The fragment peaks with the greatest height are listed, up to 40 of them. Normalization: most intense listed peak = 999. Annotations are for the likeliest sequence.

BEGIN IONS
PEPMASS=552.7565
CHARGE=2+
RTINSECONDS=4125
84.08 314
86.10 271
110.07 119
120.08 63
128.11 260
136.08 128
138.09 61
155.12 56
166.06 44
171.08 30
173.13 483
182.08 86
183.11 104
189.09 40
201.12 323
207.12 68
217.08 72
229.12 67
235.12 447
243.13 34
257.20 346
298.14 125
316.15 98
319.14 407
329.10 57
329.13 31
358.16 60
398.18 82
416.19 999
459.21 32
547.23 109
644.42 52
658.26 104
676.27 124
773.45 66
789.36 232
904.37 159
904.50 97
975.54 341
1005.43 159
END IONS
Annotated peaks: 182.08 is y1 +Y, 319.14 is y2 +H, 416.19 is y3 +P, 547.23 is y4 +M, 676.27 is y5 +E, 789.36 is y6 +L, 1005.43 is y8 +TD, 201.12 is b2 +VT, 316.15 is b3 +D, 398.18 is y3-H2O, 658.26 is y5-H2O, 183.11 is b2-H2O, 298.14 is b3-H2O, 173.13 is a2, 189.09 is int. TD-CO, 207.12 is int. PH-CO, 217.08 is int. TD, 229.12 is int. DL, 235.12 is int. PH, 243.13 is int. LE, 358.16 is int. DLE, 459.21 is int. TDLE, 86.10 is imm L/I, 110.07 is imm H, 136.08 is imm Y
Proposed peptide: VTDLEMPHY
Conf.: 0.99
Monoisotopic mass: 1103.4957 Da | Precursor error: +2.4 ppm | Explained intensity: 71% | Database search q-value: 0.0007 | From protein: Receptor-type tyrosine-protein phosphatase zeta (PTPRZ1, P23471) | Taxon: Homo sapiens | Observed mass: 1103.498 Da | Residues whose order the peaks leave open: none

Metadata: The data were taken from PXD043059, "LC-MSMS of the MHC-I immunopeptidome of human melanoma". Biological source: Homo sapiens. The sample: extract: MHC class I immunoprecipitated peptides. Protease treatment was omitted before the peptides were measured. Measured on orbitrap.